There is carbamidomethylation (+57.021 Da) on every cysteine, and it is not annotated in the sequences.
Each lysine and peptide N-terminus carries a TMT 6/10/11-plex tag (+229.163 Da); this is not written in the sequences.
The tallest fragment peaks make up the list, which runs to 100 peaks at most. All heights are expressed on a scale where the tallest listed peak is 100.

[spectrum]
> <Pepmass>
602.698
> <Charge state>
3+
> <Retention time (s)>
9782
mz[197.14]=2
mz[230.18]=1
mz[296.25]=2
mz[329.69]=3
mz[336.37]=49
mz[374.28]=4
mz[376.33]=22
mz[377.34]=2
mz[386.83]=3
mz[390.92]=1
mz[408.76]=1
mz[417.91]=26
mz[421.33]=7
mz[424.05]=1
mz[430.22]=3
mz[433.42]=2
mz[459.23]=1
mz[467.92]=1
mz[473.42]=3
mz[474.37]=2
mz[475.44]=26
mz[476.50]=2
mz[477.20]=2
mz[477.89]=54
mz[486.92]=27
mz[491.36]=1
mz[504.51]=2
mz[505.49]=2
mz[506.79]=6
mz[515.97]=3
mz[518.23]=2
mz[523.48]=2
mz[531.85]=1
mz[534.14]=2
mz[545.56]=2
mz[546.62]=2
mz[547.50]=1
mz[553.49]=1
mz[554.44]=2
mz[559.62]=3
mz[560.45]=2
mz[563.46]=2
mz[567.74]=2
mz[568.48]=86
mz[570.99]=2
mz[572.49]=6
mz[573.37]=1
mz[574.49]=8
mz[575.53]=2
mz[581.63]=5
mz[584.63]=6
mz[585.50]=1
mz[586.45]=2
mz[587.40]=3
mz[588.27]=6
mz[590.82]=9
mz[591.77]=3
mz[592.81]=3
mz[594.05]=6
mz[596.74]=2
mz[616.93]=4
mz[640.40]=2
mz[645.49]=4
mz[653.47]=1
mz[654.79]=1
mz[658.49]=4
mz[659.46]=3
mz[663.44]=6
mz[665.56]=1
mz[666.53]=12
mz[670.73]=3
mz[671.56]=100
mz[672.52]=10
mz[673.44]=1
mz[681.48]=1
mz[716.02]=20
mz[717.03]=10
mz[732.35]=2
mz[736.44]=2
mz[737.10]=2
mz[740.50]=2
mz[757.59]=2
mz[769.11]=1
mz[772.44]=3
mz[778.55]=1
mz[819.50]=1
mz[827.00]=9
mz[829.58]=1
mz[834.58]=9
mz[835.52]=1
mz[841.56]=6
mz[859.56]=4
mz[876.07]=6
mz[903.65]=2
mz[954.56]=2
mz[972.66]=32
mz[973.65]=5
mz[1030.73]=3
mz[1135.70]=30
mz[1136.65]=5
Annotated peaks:
* 376.33 = y(1)+
* 475.44 = y(2)+
* 574.49 = y(3)+
* 671.56 = y(4)+
* 336.37 = y(4)++
* 834.58 = y(5)+
* 417.91 = y(5)++
* 772.44 = b(5)+
* 859.56 = b(6)+
* 972.66 = b(7)+
* 486.92 = b(7)++
* 1135.70 = b(8)+
* 568.48 = b(8)++
* 616.93 = b(9)++
* 716.02 = b(11)++
* 841.56 = b(6)-H2O+
* 421.33 = b(6)-H2O++
* 477.89 = b(7)-H2O++
* 645.49 = a(4)+
* 377.34 = y(1)+ iso1
* 476.50 = y(2)+ iso1
* 575.53 = y(3)+ iso1
* 672.52 = y(4)+ iso1
* 835.52 = y(5)+ iso1
* 973.65 = b(7)+ iso1
* 1136.65 = b(8)+ iso1
Proposed peptide: DITNVSLYPVVK - 99%
PTMs: only the fixed ones | Theoretical neutral mass: 1805.0704 Da | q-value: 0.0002 | Protein match: Shugoshin 1 (SGO1, Q5FBB7) | Taxon: Homo sapiens | Neutral mass: 1805.072 Da | Order not fixed by the main ion series: D1-V5

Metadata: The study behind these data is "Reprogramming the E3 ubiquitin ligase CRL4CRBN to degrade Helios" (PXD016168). The sample under study is from Homo sapiens. Experimental condition: run type: fraction series; strain: Jurkat; material: cells; health: T-cell acute lymphoblastic leukemia cell line; time: 4 hours; tmt channels: vehicle (DMSO) x3, ALV1 1 µM, ALV2 1 µM; fraction: 20. Enzymatic digestion was performed using trypsin. Setup: Orbitrap Fusion Lumos, CID. The fragment scans are low resolution (about ±0.5 m/z).